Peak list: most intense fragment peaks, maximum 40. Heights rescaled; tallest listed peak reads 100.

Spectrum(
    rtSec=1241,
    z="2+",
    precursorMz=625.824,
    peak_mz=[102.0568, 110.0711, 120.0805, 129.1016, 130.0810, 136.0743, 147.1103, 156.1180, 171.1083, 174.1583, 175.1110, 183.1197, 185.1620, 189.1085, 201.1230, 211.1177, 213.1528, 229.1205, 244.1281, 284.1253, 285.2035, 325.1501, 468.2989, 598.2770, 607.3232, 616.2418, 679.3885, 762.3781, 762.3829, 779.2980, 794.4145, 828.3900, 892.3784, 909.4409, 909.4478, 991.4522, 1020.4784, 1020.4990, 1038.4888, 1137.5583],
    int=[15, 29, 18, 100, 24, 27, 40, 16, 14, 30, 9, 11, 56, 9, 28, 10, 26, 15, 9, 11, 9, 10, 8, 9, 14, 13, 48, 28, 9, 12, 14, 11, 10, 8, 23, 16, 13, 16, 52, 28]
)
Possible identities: {"IVEFHSDYIK": 0.99}
PTMs: none
Bonds covered: 7 of 9
Neutral mass: 1249.633 Da
Peptide ends: one end was not made by the enzyme
Order not shown by the fragments: H5-D7
Annotated peaks: {"110.07": "immonium H", "120.08": "immonium F", "129.10": "y1-H2O", "136.07": "immonium Y", "147.11": "y1", "185.16": "a2", "201.12": "internal VE-CO", "229.12": "internal VE", "762.38": "y6", "828.39": "b7", "909.45": "y7", "991.45": "b8", "1020.48": "y8-H2O", "1038.49": "y8", "1137.56": "y9"}

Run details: Protein cleavage by trypsin.